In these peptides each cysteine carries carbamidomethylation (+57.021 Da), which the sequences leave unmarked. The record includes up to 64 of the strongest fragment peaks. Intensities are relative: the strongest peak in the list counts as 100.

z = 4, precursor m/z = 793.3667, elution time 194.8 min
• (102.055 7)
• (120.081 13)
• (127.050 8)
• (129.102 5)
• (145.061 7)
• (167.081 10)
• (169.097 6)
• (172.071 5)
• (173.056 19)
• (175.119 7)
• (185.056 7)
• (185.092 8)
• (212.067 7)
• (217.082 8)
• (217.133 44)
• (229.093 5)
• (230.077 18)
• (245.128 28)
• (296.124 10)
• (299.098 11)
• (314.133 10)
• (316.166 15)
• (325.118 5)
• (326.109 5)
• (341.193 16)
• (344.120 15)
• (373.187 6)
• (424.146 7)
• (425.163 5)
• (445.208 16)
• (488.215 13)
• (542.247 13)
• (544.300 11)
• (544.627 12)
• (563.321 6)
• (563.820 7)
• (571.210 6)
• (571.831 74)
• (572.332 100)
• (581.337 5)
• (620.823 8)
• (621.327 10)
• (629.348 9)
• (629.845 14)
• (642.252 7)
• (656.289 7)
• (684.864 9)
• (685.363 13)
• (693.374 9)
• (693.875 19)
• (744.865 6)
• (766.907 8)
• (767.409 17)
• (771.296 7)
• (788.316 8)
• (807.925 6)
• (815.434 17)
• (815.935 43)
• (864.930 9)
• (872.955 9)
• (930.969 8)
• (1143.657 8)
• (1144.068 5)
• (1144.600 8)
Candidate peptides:
1) DGGNPFAEPSELDNPFQDPAVIQHRPS[+79.9663]R: good, 90%
Modifications: phosphorylation on S27
Molecular formula: C134H201N40O48P
Calculated monoisotopic mass: 3169.4255 Da
Matched intensity: 59%
Cleavages seen: 6 of 27
From protein: Secretory carrier-associated membrane protein 3 (SCAMP3, O14828)
Residues the ladder does not order: D1-G2, P5-E8, P9-D18, P19-S27
Fragment matches:
102.055,imm(E)
120.081,imm(F)
145.061,a2
173.056,b2
175.119,y1
212.067,b3-H2O
229.093,internal-GGN
230.077,b3
296.124,internal-EPS-H2O
314.133,internal-EPS
316.166,internal-PFA
326.109,b4-H2O
341.193,y3-H3PO4
344.120,b4
373.187,internal-PFQ
424.146,b5-NH3
445.208,internal-PFAE
488.215,internal-PFQD
542.247,internal-PSELD
571.210,b6-NH3
571.831,y10-H3PO4²⁺
572.332,y10-H3PO4²⁺ isotope
620.823,y10²⁺
621.327,y10²⁺ isotope
629.348,y11-H3PO4²⁺
629.845,y11-H3PO4²⁺ isotope
642.252,b7-NH3
656.289,internal-PSELDN
693.374,y12-H3PO4²⁺
766.907,y13-H3PO4²⁺
771.296,b8-NH3
788.316,b8
815.434,y14-H3PO4²⁺

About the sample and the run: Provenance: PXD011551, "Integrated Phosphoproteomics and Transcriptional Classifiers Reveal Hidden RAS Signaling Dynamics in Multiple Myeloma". The sample was prepared from Homo sapiens. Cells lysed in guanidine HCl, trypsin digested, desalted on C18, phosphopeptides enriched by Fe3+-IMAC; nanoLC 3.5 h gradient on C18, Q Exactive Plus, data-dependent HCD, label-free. Conditions of this sample: health: multiple myeloma; strain: AMO-1; extract: phosphopeptide enrichment (Fe3+-IMAC). Proteins were cut into peptides with trypsin. Instrument: Q Exactive Plus; fragmentation: HCD.